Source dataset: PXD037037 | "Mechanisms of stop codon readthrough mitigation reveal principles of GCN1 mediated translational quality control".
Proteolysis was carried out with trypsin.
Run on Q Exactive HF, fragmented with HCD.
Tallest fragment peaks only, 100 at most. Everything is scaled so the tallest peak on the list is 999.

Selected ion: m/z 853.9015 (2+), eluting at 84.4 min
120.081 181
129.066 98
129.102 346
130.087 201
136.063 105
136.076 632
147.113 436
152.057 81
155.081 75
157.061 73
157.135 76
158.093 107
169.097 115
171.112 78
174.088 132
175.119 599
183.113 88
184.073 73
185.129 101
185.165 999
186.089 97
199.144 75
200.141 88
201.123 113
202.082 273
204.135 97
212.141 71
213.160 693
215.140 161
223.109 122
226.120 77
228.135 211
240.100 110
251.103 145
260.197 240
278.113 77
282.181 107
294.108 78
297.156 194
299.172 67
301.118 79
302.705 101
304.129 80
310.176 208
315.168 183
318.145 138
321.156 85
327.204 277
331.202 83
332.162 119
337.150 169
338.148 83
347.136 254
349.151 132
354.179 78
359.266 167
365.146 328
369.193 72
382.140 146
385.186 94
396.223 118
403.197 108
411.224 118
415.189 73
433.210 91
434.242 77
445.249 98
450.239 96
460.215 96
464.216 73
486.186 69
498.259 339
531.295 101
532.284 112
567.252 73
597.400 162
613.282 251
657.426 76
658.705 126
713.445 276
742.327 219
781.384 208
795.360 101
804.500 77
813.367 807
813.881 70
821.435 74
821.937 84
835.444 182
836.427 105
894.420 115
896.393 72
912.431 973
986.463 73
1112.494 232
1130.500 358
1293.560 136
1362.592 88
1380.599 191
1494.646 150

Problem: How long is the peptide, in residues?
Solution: The peptide has 14 residues.

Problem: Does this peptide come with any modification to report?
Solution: Yes: dioxidation on W6.

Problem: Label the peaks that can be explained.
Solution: 185.17 a2; 912.43 y8; 813.37 y7; 213.16 b2; 136.08 Y immonium; 147.11 y1; 1130.50 y9; 129.10 y1-H2O; 498.26 y4; 365.15 internal NSY; 327.20 b3; 202.08 internal NS; 347.14 internal NSY-H2O; 613.28 y5; 1112.49 y9-H2O; 742.33 y6; 228.14 internal LN; 310.18 y2; 130.09 y1-NH3; 297.16 internal LNS-H2O; 1380.60 y11; 315.17 internal LNS; 1494.65 y12; 382.14 internal YW(diox); 251.10 internal SY; 318.15 internal W(diox)V; 1293.56 y10; 174.09 internal NS-CO; 223.11 internal SY-CO; 396.22 b4-H2O; 411.22 y3; 795.36 b6; 1362.59 y11-H2O; 200.14 internal LN-CO; 171.11 internal VA; 184.07 internal NS-H2O

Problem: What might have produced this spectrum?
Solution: VLNSYW(diox)VAEDSTYK
Confidence: 90%

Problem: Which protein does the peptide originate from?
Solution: Large ribosomal subunit protein eL15 (rpl-15, P91374, Caenorhabditis elegans), residues 115 to 128.

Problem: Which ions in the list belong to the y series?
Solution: y1, y2, y3, y4, y5, y6, y7, y8, y9, y10, y11 and y12.

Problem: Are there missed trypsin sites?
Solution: No missed sites.